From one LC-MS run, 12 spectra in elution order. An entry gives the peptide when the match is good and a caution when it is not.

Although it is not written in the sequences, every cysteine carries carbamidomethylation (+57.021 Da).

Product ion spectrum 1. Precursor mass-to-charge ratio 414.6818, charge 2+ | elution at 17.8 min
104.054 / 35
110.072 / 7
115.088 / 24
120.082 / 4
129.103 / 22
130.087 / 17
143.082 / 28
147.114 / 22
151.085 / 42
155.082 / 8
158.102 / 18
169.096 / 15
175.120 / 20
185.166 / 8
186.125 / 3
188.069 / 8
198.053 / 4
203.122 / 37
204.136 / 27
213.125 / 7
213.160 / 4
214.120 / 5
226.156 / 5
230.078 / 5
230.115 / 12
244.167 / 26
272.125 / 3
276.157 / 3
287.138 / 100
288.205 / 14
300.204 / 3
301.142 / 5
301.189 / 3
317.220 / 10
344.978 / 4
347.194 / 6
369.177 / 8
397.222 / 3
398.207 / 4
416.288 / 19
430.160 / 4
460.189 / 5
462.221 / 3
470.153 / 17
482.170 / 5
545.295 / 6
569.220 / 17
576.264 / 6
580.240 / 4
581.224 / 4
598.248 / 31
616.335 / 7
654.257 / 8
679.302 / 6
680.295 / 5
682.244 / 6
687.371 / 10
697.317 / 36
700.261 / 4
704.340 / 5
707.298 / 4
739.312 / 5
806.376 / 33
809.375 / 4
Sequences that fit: {"MVNDAEK, carrying a sodium ion in place of a proton (+21.982 Da) at an undetermined site": "very likely, 90%"}
Annotated peaks: M immonium 104.054, y1-H2O 129.103, y1-NH3 130.087, y1 147.114, a2 203.122, y2 276.157, y3 347.194, b4 482.170, y5-H2O 580.240, y5-NH3 581.224, y5 598.248, y6-H2O 679.302, y6-NH3 680.295, y6 697.317

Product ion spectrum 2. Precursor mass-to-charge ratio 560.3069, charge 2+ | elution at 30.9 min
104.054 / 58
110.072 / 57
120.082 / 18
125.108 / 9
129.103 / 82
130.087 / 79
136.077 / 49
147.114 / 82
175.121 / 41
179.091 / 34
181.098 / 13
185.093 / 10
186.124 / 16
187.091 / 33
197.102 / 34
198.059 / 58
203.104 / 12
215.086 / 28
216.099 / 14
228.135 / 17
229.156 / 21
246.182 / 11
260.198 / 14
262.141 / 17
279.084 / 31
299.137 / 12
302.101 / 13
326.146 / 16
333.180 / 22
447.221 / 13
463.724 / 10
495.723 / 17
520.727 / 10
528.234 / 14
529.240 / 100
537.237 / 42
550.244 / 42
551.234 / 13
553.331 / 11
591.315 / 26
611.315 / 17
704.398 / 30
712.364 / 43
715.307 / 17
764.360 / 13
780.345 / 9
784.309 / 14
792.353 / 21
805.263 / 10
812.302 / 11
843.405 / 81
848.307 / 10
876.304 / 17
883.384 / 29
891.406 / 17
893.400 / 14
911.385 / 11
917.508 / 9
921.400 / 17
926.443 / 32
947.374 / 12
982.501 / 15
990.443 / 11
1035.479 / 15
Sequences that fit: {"TTNVLASQSAK": "likely, 80%"}
Annotated peaks: y1-H2O 129.103, y1-NH3 130.087, y1 147.114, b2-H2O 185.093, b2 203.104, b3-H2O 299.137, y6 591.315, y7 704.398, y9 917.508

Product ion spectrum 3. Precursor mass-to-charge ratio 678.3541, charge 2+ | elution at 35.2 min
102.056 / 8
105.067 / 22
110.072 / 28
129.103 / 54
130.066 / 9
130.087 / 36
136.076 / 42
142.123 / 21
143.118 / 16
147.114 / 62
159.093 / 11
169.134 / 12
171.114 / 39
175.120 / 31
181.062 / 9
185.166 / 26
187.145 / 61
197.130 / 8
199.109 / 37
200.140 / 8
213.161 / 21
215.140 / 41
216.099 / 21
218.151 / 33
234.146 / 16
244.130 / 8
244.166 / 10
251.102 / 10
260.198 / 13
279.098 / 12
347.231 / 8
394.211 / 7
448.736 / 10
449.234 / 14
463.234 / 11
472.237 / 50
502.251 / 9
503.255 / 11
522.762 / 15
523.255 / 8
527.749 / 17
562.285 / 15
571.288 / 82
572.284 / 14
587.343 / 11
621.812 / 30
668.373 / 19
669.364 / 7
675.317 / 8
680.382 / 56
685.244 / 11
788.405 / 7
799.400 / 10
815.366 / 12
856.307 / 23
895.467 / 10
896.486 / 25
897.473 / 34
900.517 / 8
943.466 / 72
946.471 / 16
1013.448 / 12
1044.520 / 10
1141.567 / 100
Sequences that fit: {"ITPTPGHGPELSK and a sodium ion in place of a proton (+21.982 Da), position not fixed by the fragments": "very likely, 90%"}
Annotated peaks: H immonium 110.072, y1-H2O 129.103, y1-NH3 130.087, y1 147.114, TP-CO internal 171.114, a2 187.145, b2-H2O 197.130, TP internal 199.109, b2 215.140, y2 234.146, y3 347.231, y9-H2O²⁺ 463.234, y9²⁺ 472.237, y10²⁺ 522.762, y11-H2O²⁺ 562.285, y11²⁺ 571.288, y12²⁺ 621.812, y9 943.466, y10 1044.520, y11 1141.567

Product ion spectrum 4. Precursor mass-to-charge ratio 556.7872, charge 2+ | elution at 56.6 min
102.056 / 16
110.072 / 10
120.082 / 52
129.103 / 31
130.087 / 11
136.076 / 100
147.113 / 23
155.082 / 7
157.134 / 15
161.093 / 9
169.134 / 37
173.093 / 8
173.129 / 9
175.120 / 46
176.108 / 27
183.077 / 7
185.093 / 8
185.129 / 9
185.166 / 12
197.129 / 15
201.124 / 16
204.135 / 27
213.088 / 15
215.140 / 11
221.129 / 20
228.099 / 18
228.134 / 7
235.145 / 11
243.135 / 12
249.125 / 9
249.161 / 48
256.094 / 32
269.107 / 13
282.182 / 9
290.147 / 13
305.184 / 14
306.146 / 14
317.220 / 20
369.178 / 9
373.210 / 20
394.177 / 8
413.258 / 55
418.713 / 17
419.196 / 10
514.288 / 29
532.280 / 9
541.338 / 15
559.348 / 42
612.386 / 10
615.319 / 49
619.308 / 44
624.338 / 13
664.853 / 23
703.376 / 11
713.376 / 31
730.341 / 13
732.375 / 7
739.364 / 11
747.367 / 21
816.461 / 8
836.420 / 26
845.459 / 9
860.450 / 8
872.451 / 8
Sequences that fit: {"YIPDYGVTGK": "very likely, 90%"}
Backbone bonds with an ion: 6 of 9
Stretches of unproven order: Y1-I2, Y5-V7
Annotated peaks: y1-H2O 129.103, y1-NH3 130.087, Y immonium 136.076, y1 147.113, y2 204.135, a2 249.161, y3 305.184, y8²⁺ 418.713, y6 624.338, y7 739.364, y8 836.420

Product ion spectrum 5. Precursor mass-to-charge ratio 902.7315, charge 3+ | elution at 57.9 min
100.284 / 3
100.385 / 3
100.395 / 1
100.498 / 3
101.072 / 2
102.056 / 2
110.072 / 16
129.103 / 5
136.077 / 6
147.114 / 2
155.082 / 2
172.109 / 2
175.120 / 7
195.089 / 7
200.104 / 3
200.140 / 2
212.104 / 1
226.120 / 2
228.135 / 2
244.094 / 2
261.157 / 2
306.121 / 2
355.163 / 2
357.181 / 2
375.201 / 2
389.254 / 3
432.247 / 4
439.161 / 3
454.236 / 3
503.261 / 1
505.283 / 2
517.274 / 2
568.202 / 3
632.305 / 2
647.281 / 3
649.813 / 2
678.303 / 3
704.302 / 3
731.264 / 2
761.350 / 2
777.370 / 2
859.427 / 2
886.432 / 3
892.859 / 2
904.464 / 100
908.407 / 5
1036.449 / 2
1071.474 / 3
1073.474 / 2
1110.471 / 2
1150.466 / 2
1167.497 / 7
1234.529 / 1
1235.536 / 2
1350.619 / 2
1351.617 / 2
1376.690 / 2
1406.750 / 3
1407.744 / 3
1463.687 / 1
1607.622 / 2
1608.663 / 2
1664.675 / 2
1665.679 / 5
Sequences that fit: {"QAIESHMQQEENIGGYEEEQNKN isolated at M+1": "toss-up, 55%", "QAIESHMQQEEN(+0.98)IGGYEEEQNKN": "long shot, 25%", "QAIESHMQQ(+0.98)EENIGGYEEEQNKN": "long shot, 5%", "QAIESHMQ(+0.98)QEENIGGYEEEQNKN": "long shot, 5%"}
Annotated peaks for the first candidate: a1 101.072, E immonium 102.056, H immonium 110.072, Y immonium 136.077, a2 172.109, b2 200.104, IGG internal 228.135, y2 261.157, ENI internal 357.181, y3 375.201, y4 503.261, y5 632.305, b11-H2O²⁺ 647.281, b12-H2O²⁺ 704.302, y6 761.350, b16²⁺ 908.407, b9-NH3 1036.449, y9 1110.471, y10-NH3 1150.466, y10 1167.497

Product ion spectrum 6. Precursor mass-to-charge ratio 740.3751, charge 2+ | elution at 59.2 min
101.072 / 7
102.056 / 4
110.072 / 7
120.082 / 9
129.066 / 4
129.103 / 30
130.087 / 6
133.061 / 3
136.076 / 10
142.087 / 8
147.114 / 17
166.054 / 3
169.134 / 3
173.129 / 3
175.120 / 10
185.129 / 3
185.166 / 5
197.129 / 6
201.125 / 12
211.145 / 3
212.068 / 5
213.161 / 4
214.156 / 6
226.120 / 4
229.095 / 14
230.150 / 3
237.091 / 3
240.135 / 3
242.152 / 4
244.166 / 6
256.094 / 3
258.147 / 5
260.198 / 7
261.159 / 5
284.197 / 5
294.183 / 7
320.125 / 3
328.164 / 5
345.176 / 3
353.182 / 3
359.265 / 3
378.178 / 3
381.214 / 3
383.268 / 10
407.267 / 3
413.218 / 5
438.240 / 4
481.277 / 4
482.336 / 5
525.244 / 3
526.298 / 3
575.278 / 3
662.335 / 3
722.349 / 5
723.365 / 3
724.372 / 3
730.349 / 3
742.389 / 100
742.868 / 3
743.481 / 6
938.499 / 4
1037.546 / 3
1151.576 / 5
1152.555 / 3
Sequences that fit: {"NNVTSLQFQADNK isolated at M+1": "near certain, 99%"}
Backbone bonds with an ion: 6 of 12
Stretches of unproven order: T4-Q7, Q9-D11
Annotated peaks: Q immonium 101.072, F immonium 120.082, y1-H2O 129.103, y1-NH3 130.087, y1 147.114, b2-NH3 212.068, b2 229.095, y2 261.159, b3 328.164, y5 575.278, y6 722.349, y10 1151.576

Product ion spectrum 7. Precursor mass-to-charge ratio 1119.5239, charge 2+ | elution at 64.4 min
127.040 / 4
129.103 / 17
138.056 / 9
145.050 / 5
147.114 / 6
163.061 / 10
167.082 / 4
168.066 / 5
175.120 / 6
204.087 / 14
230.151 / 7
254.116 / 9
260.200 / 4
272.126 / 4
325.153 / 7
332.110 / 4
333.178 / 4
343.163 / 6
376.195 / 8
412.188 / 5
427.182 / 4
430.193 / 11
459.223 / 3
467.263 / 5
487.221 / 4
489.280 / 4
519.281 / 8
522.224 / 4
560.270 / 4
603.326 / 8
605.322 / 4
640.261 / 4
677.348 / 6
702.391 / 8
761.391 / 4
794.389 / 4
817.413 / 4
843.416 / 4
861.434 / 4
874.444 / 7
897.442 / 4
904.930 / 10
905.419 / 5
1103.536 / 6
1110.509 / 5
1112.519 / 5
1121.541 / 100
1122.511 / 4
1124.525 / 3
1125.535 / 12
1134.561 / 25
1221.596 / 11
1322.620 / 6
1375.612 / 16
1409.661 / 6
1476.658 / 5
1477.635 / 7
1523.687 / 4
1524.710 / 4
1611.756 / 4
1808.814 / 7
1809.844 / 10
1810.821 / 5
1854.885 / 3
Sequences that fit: {"TKNDTSLTPLEQQEEDEMK isolated at M+2": "very likely, 90%"}
Backbone bonds with an ion: 7 of 18
Stretches of unproven order: T1-K2, N3-D4, S6-L7, P9-E15, D16-M18
Annotated peaks: y1-H2O 129.103, y1 147.114, b2 230.151, b4 459.223, y4 522.224, b5 560.270, b8 861.434, y11 1375.612, y12 1476.658

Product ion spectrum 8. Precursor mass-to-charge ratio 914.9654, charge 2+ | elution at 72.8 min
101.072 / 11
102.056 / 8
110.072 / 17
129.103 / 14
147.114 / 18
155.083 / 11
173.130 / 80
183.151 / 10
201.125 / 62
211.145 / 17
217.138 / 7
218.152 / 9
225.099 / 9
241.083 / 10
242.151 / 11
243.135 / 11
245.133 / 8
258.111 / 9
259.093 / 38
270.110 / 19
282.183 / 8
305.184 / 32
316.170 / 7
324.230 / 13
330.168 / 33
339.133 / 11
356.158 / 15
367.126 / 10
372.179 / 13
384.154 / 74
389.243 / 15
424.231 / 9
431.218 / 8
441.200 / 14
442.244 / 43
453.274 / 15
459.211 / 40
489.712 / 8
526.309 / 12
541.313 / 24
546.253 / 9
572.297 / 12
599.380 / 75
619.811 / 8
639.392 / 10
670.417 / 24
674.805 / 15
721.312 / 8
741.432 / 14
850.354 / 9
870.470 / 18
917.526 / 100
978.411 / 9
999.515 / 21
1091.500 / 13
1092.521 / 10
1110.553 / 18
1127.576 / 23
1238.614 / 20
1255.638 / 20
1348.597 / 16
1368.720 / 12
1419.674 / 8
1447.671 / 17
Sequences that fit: {"SLEELQQEESIVHSAK isolated at M+2": "near certain, 99%"}
Backbone bonds with an ion: 13 of 15
Stretches of unproven order: S1-L2, S10-I11
Annotated peaks: Q immonium 101.072, E immonium 102.056, H immonium 110.072, y1-H2O 129.103, y1 147.114, a2 173.130, b2 201.125, y2 218.152, HS internal 225.099, EE-H2O internal 241.083, LQ internal 242.151, LE internal 243.135, QE internal 258.111, EE internal 259.093, y3 305.184, b3 330.168, LEE internal 372.179, y4-H2O 424.231, a4 431.218, b4-H2O 441.200, y4 442.244, b4 459.211, y5 541.313, b5 572.297, y11-NH3²⁺ 619.811, y7 741.432, y8 870.470, y9 999.515, y10-NH3 1110.553, y10 1127.576, y11-NH3 1238.614, y11 1255.638, y12 1368.720

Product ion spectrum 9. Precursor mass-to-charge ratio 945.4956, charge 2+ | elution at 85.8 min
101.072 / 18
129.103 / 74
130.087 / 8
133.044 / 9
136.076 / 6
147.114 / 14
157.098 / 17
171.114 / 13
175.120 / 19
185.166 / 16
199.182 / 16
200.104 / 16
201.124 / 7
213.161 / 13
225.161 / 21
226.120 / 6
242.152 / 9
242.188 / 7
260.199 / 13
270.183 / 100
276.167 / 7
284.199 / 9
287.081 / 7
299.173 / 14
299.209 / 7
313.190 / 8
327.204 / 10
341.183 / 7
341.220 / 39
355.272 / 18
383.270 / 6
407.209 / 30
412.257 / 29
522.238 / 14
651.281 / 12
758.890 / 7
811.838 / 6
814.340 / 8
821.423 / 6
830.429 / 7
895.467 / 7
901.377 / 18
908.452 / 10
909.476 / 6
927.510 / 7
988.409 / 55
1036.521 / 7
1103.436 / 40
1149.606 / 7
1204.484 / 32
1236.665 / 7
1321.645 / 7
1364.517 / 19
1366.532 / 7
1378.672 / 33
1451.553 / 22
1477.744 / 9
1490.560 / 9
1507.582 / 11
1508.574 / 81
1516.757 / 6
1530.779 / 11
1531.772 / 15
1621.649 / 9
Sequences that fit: {"VIQAVGGDIQSSCSNLLK isolated at M+1": "near certain, 99%"}
Backbone bonds with an ion: 12 of 17
Stretches of unproven order: G7-D8, S12-L16
Annotated peaks: Q immonium 101.072, y1-H2O 129.103, y1-NH3 130.087, C(cam) immonium 133.044, y1 147.114, a2 185.166, b2 213.161, y2-H2O 242.188, y2 260.199, QAV internal 299.173, IQA internal 313.190, b3 341.220, y3-H2O 355.272, b4 412.257, y7 821.423, y17²⁺ 895.467, y8 908.452, y9 1036.521, y10 1149.606, y12 1321.645, y13 1378.672, y14 1477.744, y15-H2O 1530.779, y15-NH3 1531.772

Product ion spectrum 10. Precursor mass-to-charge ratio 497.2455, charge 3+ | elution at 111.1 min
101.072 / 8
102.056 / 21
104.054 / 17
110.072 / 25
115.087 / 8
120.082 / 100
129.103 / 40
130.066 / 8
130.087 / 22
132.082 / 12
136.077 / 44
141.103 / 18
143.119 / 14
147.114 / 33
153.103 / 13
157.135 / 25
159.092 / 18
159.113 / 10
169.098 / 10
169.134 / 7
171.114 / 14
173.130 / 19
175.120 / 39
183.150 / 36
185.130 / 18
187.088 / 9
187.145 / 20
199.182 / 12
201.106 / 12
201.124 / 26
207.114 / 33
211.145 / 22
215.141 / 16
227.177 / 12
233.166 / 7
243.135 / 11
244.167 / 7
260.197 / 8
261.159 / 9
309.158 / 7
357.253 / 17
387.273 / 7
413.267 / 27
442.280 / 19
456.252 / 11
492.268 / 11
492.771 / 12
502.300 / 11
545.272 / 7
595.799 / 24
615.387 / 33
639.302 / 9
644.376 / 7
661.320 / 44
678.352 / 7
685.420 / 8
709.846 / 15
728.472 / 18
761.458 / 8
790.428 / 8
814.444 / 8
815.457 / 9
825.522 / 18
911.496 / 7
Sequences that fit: {"APMTFFETTPIGR and a sodium ion in place of a proton (+21.982 Da), position not fixed by the fragments": "very likely, 90%"}
Annotated peaks: M immonium 104.054, F immonium 120.082, a2 141.103, b2 169.098, y1 175.120, y4 442.280, y9²⁺ 545.272, y10²⁺ 595.799, y6 644.376, y11²⁺ 661.320, y12²⁺ 709.846

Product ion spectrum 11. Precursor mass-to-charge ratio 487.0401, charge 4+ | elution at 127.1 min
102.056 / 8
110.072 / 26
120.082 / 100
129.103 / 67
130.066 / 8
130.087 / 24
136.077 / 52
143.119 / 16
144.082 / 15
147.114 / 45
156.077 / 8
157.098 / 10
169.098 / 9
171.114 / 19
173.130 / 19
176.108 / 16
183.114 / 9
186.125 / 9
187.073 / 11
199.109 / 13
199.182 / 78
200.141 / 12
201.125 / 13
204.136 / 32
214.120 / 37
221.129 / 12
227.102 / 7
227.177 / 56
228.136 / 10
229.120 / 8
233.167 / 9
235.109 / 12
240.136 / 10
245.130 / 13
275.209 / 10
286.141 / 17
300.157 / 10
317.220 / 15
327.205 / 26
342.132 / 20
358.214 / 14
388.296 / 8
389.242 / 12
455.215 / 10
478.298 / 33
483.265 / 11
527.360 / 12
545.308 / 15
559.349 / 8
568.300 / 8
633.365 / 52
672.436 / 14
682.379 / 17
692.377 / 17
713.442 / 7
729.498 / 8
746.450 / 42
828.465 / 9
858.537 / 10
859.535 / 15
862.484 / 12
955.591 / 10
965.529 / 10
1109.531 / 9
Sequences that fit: {"VNLIYGNLTPEDILLKK isolated at M+2": "near certain, 98%"}
Backbone bonds with an ion: 8 of 16
Stretches of unproven order: V1-N2, I4-T9, D12-L14
Annotated peaks: E immonium 102.056, y1-H2O 129.103, y1-NH3 130.087, Y immonium 136.077, y1 147.114, a2 186.125, b2 214.120, y2 275.209, b3 327.205, PED internal 342.132, y3 388.296, PEDI internal 455.215, y8²⁺ 478.298, PEDIL internal 568.300, y6 729.498, y7 858.537, y7 M+1 859.535, y8 955.591

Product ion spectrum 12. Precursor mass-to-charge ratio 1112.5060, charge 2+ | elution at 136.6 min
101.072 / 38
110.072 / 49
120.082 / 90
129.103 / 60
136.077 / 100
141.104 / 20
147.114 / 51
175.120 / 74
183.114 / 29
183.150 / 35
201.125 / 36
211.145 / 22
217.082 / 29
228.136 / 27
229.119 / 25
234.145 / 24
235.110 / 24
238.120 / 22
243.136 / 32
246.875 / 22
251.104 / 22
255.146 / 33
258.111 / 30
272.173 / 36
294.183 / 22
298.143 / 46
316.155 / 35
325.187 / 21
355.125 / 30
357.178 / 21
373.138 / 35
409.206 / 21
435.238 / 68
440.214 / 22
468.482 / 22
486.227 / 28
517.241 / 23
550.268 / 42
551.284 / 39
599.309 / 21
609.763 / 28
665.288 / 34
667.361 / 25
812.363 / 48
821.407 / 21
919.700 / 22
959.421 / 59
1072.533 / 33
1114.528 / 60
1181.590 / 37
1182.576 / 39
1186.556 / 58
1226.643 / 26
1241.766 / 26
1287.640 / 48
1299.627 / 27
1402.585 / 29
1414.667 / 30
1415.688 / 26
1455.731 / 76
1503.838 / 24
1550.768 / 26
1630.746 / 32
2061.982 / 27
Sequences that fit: {"ISDYNSEDINLFFDDYPR isolated at M+1": "near certain, 98%"}
Backbone bonds with an ion: 14 of 17
Stretches of unproven order: I1-S2, Y4-N5, S6-E7
Annotated peaks: F immonium 120.082, Y immonium 136.077, y1 175.120, b2-H2O 183.114, b2 201.125, y2-NH3 255.146, y2 272.173, b3-H2O 298.143, b3 316.155, y3 435.238, y4 550.268, y5 665.288, y6 812.363, y7 959.421, y8 1072.533, y9 1186.556, y10 1299.627, y11 1414.667, y13 1630.746

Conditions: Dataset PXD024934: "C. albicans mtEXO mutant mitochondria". Sampled organism(s): Candida albicans. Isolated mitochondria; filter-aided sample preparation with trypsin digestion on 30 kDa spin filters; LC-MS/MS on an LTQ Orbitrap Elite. For digestion, trypsin was used. Setup: LTQ Orbitrap Elite, HCD.